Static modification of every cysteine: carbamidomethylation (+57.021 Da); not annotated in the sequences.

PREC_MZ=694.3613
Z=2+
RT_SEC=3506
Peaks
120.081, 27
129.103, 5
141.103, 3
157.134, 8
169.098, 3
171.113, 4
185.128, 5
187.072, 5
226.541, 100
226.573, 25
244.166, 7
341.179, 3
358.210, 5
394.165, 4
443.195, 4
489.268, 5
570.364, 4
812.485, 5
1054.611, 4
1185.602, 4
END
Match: GEM(ox)ELEIIVNPK
Certainty: 90%
Mass error: +1.1 ppm
Matched intensity: 16%
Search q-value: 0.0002
Order not fixed by the main ion series: G1-E2, E4-L5, E6-I7, I8-V9, P11-K12
Fragment ions: y1-H2O = 129.10 | b2 = 187.07 | y2 = 244.17 | y3-NH3 = 341.18 | y3 = 358.21 | y5 = 570.36 | y7 = 812.49 | y9 = 1054.61

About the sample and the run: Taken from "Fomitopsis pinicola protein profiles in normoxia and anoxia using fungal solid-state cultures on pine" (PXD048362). Origin (species): Fomitopsis pinicola. The protein sample was treated with trypsin for digestion. Acquisition instrument: Orbitrap Exploris 480.